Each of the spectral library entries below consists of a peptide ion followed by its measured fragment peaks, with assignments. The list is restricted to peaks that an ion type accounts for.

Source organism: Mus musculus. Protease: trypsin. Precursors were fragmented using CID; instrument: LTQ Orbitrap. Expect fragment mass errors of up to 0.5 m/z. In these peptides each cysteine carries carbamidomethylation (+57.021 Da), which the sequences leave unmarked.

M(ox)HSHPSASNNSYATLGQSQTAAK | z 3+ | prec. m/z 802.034
[426.3, 4] b8^2
[518.4, 5] y5
[540.5, 4] b10^2
[575.0, 8] b11-18^2
[583.9, 9] b11^2
[605.4, 17] y6
[656.5, 16] b12-18^2
[663.4, 6] y13^2
[665.4, 18] b12^2
[692.0, 8] b13-18^2
[700.8, 34] b13^2
[733.6, 10] y7
[751.3, 23] b14^2
[790.4, 100] y8
[791.5, 12] y8+i
[836.4, 22] b16^2
[900.4, 17] b17^2 or y18^2
[903.5, 16] y9
[939.6, 4] y19-18^2
[943.9, 15] b18^2
[999.1, 6] b19-18^2
[1004.7, 16] y10
[1008.2, 17] b19^2 or y20-18^2
[1057.6, 4] y11-18
[1058.7, 11] b20^2
[1075.7, 14] y11
[1094.2, 33] b21^2
[1129.8, 30] b22^2
[1238.6, 4] y12
Posterior probability: 0.98

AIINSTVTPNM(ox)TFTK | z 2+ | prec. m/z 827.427
[600.5, 4] b6
[678.8, 2] y12^2
[681.4, 21] b7-18
[699.4, 16] b7
[700.5, 3] b7+i
[726.4, 3] y13-18^2
[735.5, 10] y13^2
[782.3, 14] b8-18
[783.4, 9] b8-18+i
[800.6, 16] b8
[801.4, 4] b8+i
[854.3, 52] y7
[937.4, 2] y8-18
[955.4, 100] y8
[956.5, 32] y8+i
[1054.5, 27] y9
[1055.4, 6] y9+i
[1155.5, 7] y10
[1156.7, 4] y10+i
[1356.5, 4] y12
[1357.7, 3] y12+i
[1406.5, 2] b13
Posterior probability: 0.99

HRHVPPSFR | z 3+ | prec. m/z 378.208
[175.1, 2] y1
[253.7, 4] y4^2
[265.6, 17] b4^2
[294.2, 3] b2
[302.4, 100] y5^2
[314.1, 11] b5^2
[351.7, 3] y6^2
[362.7, 15] b6^2
[431.1, 14] b3
[432.3, 2] b3+i
[506.4, 27] y4
[507.4, 3] y4+i
[530.3, 50] b4
[531.3, 8] b4+i
[603.3, 30] y5
[604.5, 4] y5+i
Posterior probability: 0.99

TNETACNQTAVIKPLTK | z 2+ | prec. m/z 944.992
[440.4, 22] y4-18
[458.2, 100] y4
[568.4, 28] y5-18
[586.4, 64] y5
[681.4, 7] y6-18
[699.5, 38] y6
[722.5, 12] y13^2
[773.0, 32] y14^2
[791.2, 5] b7
[798.4, 38] y7
[799.5, 6] y7+i
[837.4, 13] y15^2
[869.5, 22] y8
[894.6, 7] y16^2
[902.5, 6] b8-17
[919.6, 5] b8
[970.4, 19] y9
[1003.3, 8] b9-17
[1073.4, 11] b10-18
[1074.5, 11] b10-17
[1081.7, 5] y10-17
[1098.8, 11] y10
[1172.5, 15] b11-18
[1173.5, 19] b11-17
[1190.6, 15] b11
[1212.8, 31] y11
[1286.6, 41] b12-17
[1287.6, 7] b12-17+i
[1303.5, 25] b12
[1304.5, 6] b12+i
[1372.7, 35] y12
[1373.7, 6] y12+i
[1426.8, 5] y13-17
[1443.9, 18] y13
[1444.8, 8] y13+i
[1544.8, 6] y14
Posterior probability: 0.99

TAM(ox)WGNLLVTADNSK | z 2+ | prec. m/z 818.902
[348.1, 11] y3
[463.4, 27] y4
[534.4, 12] y5
[618.3, 14] y6-17
[635.2, 100] y6
[650.5, 9] y12-18^2
[732.8, 62] y13^2
[734.4, 37] y7
[773.4, 30] b7-17
[847.6, 68] y8
[885.4, 11] b8-18
[960.6, 8] y9
[974.6, 9] a9
[984.7, 19] b9-18
[985.6, 36] b9-17
[1002.6, 35] b9
[1074.5, 18] y10
[1113.6, 10] y11-18
[1131.7, 37] y11
[1156.5, 32] b11-18
[1174.5, 7] b11
[1317.5, 21] y12
Posterior probability: 0.99